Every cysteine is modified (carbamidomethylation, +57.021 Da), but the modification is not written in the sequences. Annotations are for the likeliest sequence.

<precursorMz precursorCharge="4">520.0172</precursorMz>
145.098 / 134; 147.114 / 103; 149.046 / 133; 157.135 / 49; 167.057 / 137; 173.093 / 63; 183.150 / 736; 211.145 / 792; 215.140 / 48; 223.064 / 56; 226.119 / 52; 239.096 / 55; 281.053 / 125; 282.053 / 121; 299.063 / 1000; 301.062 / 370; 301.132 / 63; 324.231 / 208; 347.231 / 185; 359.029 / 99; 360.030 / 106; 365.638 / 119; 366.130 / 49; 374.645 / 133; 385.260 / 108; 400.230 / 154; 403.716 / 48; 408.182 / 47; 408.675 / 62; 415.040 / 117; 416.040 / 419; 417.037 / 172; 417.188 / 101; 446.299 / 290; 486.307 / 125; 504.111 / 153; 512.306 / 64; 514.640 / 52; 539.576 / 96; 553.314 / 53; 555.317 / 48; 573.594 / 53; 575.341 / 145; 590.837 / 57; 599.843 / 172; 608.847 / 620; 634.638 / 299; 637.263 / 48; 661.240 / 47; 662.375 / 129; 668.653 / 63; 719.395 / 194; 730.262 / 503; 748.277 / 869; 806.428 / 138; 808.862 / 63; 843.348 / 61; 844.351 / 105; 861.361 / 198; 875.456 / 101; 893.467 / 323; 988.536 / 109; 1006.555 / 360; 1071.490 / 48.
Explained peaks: [(147.114, "y1"), (183.150, "int LP-28"), (211.145, "int LP"), (215.140, "y4-17^2"), (301.132, "b2"), (324.231, "int LPI"), (347.231, "y3"), (365.638, "b6-18^2"), (366.130, "b6-17^2"), (374.645, "b6^2"), (403.716, "y8^2"), (446.299, "y4"), (555.317, "int PIISSG"), (575.341, "y5"), (599.843, "y12-18^2"), (608.847, "y12^2"), (661.240, "b5"), (662.375, "y6"), (719.395, "y7"), (730.262, "b6-18"), (748.277, "b6"), (806.428, "y8"), (843.348, "b7-18"), (861.361, "b7"), (875.456, "y9-18"), (893.467, "y9"), (988.536, "y10-18"), (1006.555, "y10"), (1071.490, "b9")]
Leading candidate: YHMDNSLPIISSGSEVSLK
Match confidence: 99%
Runners-up: none
Modified residues: none | Formula: C90H145N23O31S | Calculated mass: 2076.0198 Da | Explained intensity: 58% | Bonds covered: 13 of 18 | From protein: SHC-transforming protein 4 (SHC4, Q6S5L8) | Position in protein: 596-614 | Protein's organism: Homo sapiens | Neutral mass: 2076.040 Da | Order taken from the database: Y1-H2, M3-N5, P8-I9, S17-L18

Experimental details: Source organism: Homo sapiens. The protease here was trypsin. Fragmentation used: HCD.